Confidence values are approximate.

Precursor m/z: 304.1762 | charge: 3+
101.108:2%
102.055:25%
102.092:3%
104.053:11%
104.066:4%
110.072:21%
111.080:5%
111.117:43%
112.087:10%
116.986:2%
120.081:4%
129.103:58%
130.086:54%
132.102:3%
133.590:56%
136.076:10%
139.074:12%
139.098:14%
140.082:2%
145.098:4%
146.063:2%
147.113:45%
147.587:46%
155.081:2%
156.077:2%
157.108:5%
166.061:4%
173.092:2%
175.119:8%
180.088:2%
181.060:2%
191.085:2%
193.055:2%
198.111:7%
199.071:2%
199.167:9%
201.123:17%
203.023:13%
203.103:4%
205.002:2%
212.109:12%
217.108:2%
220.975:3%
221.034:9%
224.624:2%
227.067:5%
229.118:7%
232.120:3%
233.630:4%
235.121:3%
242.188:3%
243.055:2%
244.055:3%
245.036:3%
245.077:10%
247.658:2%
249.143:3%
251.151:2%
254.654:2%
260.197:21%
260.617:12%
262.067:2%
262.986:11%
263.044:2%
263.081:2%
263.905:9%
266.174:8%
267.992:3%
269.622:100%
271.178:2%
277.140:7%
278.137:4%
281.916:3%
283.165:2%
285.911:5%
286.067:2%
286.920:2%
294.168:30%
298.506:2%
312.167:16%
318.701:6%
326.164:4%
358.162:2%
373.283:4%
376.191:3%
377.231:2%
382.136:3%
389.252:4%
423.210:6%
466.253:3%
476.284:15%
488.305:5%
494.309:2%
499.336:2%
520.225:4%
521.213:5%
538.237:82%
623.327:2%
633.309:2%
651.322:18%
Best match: RHEDILK 99%
PTMs: none
Formula: C39H67N13O12
Calculated monoisotopic mass: 909.5032 Da
Precursor error: +3.9 ppm
Backbone bonds with an ion: 5 of 6
Peak annotations: 147.113 is y1 +K, 260.197 is y2 +L, 373.283 is y3 +I, 488.305 is y4 +D, 294.168 is b2 +RH, 147.587 is b2²⁺, 423.210 is b3 +E, 212.109 is b3²⁺, 538.237 is b4 +D, 269.622 is b4²⁺, 651.322 is b5 +I, 326.164 is b5²⁺, 129.103 is y1-H2O, 130.086 is y1-NH3, 242.188 is y2-H2O, 277.140 is b2-NH3, 139.074 is b2-NH3²⁺, 203.103 is b3-H2O²⁺, 520.225 is b4-H2O, 521.213 is b4-NH3, 260.617 is b4-H2O²⁺, 633.309 is b5-H2O, 266.174 is a2, 623.327 is a5, 201.123 is internal DI-CO, 227.067 is internal ED-H2O, 229.118 is internal DI, 245.077 is internal ED, 358.162 is internal EDI, 382.136 is internal HED, 101.108 is K immonium, 102.055 is E immonium, 110.072 is H immonium, 112.087 is R-NH3 immonium

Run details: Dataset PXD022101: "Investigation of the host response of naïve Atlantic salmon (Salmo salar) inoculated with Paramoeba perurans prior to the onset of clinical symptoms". Source species: Salmo salar. Digestion protease: trypsin. Fragment spectra were generated by HCD and measured on Q Exactive.